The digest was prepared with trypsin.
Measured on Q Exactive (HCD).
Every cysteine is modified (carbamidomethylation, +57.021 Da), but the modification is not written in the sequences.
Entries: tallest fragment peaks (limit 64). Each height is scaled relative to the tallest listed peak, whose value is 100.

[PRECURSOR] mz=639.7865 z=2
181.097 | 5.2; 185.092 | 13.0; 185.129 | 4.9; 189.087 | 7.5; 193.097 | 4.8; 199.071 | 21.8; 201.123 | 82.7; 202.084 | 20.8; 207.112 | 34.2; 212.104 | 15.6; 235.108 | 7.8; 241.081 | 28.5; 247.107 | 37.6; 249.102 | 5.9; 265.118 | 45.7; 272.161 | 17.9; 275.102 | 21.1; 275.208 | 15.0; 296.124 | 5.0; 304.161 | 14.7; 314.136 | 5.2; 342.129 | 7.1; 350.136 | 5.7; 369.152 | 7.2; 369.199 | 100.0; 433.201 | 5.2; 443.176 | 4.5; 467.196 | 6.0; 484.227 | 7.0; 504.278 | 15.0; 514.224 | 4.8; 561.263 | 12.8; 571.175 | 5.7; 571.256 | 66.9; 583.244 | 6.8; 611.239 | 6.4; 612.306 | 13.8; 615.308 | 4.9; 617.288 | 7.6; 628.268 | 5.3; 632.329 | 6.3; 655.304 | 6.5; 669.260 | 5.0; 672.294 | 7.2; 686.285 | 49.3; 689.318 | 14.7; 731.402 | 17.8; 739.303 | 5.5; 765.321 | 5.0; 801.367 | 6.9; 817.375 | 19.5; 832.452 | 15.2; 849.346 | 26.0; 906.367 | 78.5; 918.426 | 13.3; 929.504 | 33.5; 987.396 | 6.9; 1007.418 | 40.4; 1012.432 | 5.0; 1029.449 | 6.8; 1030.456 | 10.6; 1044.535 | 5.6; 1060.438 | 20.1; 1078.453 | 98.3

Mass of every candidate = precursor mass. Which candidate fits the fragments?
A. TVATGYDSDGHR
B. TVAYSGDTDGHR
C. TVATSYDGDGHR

Selected: A, TVATGYDSDGHR. The number of matched b and y ions is 10 for A, 6 for B and 7 for C.

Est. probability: 99%
Assigned peaks: 201.12 [b(2)+], 272.16 [b(3)+], 369.20 [y(3)+], 467.20 [y(4)-NH3+], 484.23 [y(4)+], 571.26 [y(5)+], 669.26 [y(6)-NH3+], 686.29 [y(6)+], 849.35 [y(7)+], 906.37 [y(8)+], 1007.42 [y(9)+], 1060.44 [y(10)-H2O+], 1078.45 [y(10)+]